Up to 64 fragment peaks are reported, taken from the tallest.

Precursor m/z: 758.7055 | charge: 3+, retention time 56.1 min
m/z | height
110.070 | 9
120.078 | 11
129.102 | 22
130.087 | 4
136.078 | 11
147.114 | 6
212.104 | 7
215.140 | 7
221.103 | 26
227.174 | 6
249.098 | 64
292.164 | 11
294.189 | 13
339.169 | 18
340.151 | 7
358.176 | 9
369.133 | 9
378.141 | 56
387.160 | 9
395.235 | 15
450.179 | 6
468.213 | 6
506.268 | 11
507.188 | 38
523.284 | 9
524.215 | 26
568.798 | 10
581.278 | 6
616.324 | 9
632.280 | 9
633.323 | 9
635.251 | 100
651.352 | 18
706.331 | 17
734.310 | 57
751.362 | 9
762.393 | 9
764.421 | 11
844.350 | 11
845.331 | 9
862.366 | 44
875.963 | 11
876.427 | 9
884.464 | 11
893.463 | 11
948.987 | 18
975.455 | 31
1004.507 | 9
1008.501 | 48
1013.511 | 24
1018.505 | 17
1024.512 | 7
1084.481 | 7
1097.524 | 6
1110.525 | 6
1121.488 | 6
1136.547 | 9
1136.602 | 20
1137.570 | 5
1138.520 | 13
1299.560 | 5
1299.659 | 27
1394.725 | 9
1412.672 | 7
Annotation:
635.251 b5
249.098 b2
734.310 b6
378.141 b3
1008.501 y8
862.366 b7
507.188 b4
975.455 b8
1299.659 y10
221.103 a2
1013.511 y16++
129.102 y1-H2O
1136.602 y9
651.352 y5
948.987 y15++
395.235 y3
1138.520 b9
893.463 y7
506.268 y4-NH3
764.421 y6
875.963 y14-NH3++
844.350 b7-H2O
136.078 Imm-Y
292.164 internal-YK
884.464 y14++
568.798 y9++
633.323 y5-H2O
523.284 y4
110.070 Imm-H
762.393 y12-NH3++
876.427 b14++
1004.507 y16-H2O++
845.331 b7-NH3
1394.725 y11-H2O
147.114 y1
1110.525 a9
1121.488 b9-NH3
130.087 y1-NH3
First choice: (pyro)-QHEEQVQIYKDELQQTFK
Match probability: 99%
Alternative assignments: n/a
Chemical formula: C101H152N26O34; Precursor mass error: -0.8 ppm; Cleavages seen: 15 of 17; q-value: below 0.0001; Residues whose order the peaks leave open: Q1-H2, T16-F17

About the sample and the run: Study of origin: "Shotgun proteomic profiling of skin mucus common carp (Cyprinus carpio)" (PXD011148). The sample was prepared from Cyprinus carpio. The study examines how common carp skin mucus proteins change after exposure to the ciliate parasite Ichthyophthirius multifiliis. Fish were exposed by cohabitation with naturally infected gourami, and their skin mucus was sampled at 1 and 9 days post-exposure, alongside non-exposed controls (3 fish per group). Experimental condition: material: skin mucus; treatment: non-exposed control; group: non-exposed control. The protein sample was treated with trypsin for digestion. The measurements were made on TripleTOF 5600.